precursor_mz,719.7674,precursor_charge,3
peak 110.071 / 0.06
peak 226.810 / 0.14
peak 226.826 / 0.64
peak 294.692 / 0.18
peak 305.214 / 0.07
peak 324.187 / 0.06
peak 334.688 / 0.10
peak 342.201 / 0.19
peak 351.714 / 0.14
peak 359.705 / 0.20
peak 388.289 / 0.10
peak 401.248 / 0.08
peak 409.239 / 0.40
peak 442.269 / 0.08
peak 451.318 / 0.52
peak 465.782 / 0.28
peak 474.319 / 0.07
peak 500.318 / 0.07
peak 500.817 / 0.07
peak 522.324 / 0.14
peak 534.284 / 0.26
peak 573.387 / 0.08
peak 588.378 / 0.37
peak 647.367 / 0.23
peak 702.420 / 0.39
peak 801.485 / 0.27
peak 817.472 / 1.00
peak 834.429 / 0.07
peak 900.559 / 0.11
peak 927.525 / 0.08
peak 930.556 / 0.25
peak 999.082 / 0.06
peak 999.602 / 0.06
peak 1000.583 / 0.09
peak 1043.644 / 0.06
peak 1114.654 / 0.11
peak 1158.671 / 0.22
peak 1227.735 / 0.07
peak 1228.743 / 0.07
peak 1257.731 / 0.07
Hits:
#1 [TMTpro]-NDIAVLLDVVVNHK[TMTpro] (99%)
Monoisotopic mass: 2156.2814 Da | Precursor mass error: -0.5 ppm | Matched intensity: 66% | Cleavages seen: 11 of 13 | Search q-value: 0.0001 | Neutral mass: 2156.280 Da | Residues the ladder does not order: N1-D2, A4-V5
Labelled peaks: y1 451.318, y2 588.378, y2++ 294.692, y3 702.420, y3++ 351.714, y4 801.485, y4++ 401.248, y5 900.559, y6++ 500.318, y7 1114.654, y8 1227.735, b2 534.284, b3 647.367, b5 817.472, b6 930.556, b7 1043.644, b8 1158.671, b9 1257.731, y5-NH3++ 442.269, internal LLD 342.201, immonium H 110.071, tag ion 305.214, y6++ isotope 500.817, y8 isotope 1228.743

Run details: Proteins were proteolysed with trypsin. Recorded on Orbitrap Fusion Lumos.